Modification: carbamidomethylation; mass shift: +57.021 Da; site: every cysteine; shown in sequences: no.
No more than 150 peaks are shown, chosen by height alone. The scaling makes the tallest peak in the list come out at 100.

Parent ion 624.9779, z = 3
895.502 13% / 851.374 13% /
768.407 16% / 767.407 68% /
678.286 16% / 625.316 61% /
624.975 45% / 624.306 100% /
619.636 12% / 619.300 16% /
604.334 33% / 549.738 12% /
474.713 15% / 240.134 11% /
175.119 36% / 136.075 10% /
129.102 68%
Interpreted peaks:
175.119: y1 +R
767.407: y6
895.502: y7 +K
678.286: b5
619.300: prec-NH3+++
624.975: prec+++
136.075: immonium Y
619.636: prec-NH3+++ 13C
768.407: y6 13C
Hits:
#1 RDYNETAQKYNTTLR (highly likely, 90%)
Elemental formula: C79H125N25O28; Calculated mass: 1871.9126 Da; Mass error: -0.4 ppm; Matched intensity: 43%; Backbone bonds with an ion: 4 of 14; Species: Caulobacter vibrioides; Observed mass: 1871.912 Da; Order not fixed by the main ion series: R1-E5, T6-Q8, Y10-L14

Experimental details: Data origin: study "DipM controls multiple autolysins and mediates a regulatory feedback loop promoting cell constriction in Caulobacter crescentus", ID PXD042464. The sample material stems from Caulobacter vibrioides. The peptides come from proteins digested with trypsin. The instrument in this experiment was Q Exactive Plus; ions were fragmented by HCD.